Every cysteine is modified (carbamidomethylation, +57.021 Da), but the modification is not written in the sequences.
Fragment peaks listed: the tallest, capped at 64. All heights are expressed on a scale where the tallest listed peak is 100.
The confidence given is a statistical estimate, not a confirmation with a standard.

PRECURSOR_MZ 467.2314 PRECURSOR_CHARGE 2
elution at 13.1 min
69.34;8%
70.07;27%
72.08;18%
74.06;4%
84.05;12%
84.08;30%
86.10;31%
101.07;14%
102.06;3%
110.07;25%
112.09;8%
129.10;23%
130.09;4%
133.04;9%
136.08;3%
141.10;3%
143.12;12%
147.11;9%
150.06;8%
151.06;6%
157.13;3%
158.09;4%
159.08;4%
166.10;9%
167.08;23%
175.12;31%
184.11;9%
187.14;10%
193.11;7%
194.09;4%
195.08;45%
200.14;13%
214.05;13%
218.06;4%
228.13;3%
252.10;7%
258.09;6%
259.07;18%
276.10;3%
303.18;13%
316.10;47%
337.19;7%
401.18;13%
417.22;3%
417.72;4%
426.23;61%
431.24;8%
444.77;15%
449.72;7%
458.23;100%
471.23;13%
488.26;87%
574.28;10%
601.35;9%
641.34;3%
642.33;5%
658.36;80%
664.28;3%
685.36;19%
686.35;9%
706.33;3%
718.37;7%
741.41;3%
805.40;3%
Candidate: QM(ox)GLGQQR
Posterior probability: 0.99
Could also be: -
Formula: C36H64N14O13S
Backbone bonds with an ion: 7 of 7
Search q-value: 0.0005
Order not fixed by the main ion series: none
Explained peaks: {"y1+ +R": 175.12, "y2+ +Q": 303.18, "y3+ +Q": 431.24, "y4+ +G": 488.26, "y5+ +L": 601.35, "y6+ +G": 658.36, "y7+ +M(ox)": 805.40, "b2+ +QM(ox)": 276.10, "y1-NH3+": 158.09, "y4-NH3+": 471.23, "y6-NH3+": 641.34, "b2-H2O+": 258.09, "b2-NH3+": 259.07, "b3-NH3+": 316.10, "a1+": 101.07, "parent-H2O++": 458.23, "int. GLG": 228.13, "Q-NH3 immonium": 84.05, "L/I immonium": 86.10, "R-NH3 immonium": 112.09}

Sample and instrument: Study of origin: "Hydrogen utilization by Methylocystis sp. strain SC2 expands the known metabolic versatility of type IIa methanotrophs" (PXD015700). The sample is from Methylocystis hydrogenophila. Sample details: strain: SC2; material: cells. Protease: trypsin. The instrument in this experiment was Q Exactive.